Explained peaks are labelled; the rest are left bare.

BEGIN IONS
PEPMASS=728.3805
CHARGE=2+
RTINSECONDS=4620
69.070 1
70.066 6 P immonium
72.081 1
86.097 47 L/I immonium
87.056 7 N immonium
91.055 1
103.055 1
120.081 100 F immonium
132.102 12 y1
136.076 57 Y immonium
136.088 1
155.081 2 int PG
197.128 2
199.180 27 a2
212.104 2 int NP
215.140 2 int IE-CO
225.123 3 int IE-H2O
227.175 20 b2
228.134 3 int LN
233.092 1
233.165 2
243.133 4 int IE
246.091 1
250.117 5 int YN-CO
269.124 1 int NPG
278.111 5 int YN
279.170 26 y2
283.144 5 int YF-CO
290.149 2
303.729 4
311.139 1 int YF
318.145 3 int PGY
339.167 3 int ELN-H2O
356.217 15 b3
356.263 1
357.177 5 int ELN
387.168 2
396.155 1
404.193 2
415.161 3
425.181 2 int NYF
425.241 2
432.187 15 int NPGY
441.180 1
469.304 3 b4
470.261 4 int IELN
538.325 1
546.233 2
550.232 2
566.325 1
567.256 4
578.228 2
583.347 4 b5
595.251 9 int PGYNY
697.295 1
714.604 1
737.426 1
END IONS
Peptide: IIELNPGYNYFI, 99%
Formula: C71H102N14O19; Explained intensity: 89%; Bond coverage: 6 of 11; Organism: Fructobacillus tropaeoli; Observed mass: 1454.746 Da

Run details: The sample was obtained from Fructobacillus tropaeoli. Peptides were produced with trypsin as the protease. These are HCD spectra acquired on Q Exactive HF.